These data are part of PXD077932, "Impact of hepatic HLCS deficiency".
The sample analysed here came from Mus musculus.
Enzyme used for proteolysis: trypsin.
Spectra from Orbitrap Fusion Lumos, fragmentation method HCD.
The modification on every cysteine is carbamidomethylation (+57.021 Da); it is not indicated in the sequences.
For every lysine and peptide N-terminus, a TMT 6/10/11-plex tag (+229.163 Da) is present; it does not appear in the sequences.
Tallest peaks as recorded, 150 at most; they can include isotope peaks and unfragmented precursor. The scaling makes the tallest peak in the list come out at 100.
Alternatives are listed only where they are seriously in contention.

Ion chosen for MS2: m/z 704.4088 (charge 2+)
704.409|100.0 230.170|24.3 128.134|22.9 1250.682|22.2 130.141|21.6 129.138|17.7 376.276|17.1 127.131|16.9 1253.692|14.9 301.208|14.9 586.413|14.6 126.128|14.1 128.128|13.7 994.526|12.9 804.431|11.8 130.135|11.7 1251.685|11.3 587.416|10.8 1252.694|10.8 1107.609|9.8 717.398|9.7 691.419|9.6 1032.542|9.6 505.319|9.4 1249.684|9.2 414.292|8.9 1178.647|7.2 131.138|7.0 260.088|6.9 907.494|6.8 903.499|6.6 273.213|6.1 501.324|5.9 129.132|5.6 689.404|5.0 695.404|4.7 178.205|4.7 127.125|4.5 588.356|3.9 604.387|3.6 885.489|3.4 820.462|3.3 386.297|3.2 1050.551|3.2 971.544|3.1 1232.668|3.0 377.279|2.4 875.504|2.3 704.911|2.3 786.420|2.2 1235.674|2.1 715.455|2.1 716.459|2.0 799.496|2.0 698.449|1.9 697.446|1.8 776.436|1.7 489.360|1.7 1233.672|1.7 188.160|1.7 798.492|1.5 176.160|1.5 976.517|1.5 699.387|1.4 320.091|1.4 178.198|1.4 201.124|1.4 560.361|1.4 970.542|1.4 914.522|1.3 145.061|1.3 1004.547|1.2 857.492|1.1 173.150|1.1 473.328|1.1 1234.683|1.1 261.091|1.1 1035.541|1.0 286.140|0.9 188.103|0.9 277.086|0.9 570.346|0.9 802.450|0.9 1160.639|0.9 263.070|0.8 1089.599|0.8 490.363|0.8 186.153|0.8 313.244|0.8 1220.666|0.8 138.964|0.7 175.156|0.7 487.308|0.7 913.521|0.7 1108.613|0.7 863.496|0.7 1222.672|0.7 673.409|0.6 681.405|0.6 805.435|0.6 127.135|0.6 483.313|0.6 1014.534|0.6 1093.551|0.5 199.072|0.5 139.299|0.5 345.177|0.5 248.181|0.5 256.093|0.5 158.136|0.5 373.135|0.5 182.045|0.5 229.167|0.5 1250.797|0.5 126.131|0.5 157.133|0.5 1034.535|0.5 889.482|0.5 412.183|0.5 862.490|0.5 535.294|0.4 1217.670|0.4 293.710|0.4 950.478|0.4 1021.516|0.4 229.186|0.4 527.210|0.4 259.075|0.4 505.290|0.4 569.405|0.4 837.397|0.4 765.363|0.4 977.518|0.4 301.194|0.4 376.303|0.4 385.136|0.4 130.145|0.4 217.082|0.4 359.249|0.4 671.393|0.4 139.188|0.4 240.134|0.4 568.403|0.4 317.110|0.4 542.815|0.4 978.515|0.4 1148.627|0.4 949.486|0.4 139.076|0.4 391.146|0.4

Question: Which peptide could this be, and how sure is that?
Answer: ALSSESVEK
Reliability: firm

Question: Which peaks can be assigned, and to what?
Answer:
ion	m/z
p^2+	704.409
cleaved tag	230.170
reporter	128.134
reporter	130.141
reporter	129.138
y(1)	376.276
reporter	127.131
b(1)	301.208
reporter	126.128
reporter	128.128
y(7)	994.526
b(6)	804.431
reporter	130.135
y(8)	1107.609
b(5)	717.398
y(4)	691.419
b(8)	1032.542
y(2)	505.319
b(2)	414.292
reporter	131.138
y(6)	907.494
b(7)	903.499
a(1)	273.213
b(3)	501.324
reporter	129.132
a(5)	689.404
p-18^2+	695.404
reporter	127.125
b(4)	588.356
y(3)	604.387
b(7)-18	885.489
y(5)	820.462
a(2)	386.297
y(1) isotope	377.279
a(7)	875.504
p^2+ isotope	704.911
b(6)-18	786.420
a(6)	776.436
y(7)-18	976.517
b(5)-18	699.387
internal LS	201.124
a(4)	560.361
a(8)	1004.547
a(3)	473.328
b(4)-18	570.346
y(5)-18	802.450
y(8)-18	1089.599
y(2)-18	487.308
y(8) isotope	1108.613
y(4)-18	673.409
b(6) isotope	805.435
reporter	127.135
b(3)-18	483.313
b(8)-18	1014.534
internal SE-18	199.072
reporter	126.131
y(6)-18	889.482
y(7)-18 isotope	977.518
reporter	130.145
internal SE	217.082
y(1)-17	359.249
y(7)-18 2nd isotope	978.515
internal SSES	391.146

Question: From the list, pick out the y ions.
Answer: y1, y2, y3, y4, y5, y6, y7 and y8.

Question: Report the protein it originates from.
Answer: [Pyruvate dehydrogenase (acetyl-transferring)] kinase isozyme 4, mitochondrial (Pdk4, O70571), residues 366 to 374.

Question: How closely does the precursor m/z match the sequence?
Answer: The error is +0.6 ppm relative to the theoretical m/z of 704.4084.

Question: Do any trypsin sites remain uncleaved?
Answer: Missed cleavages: none.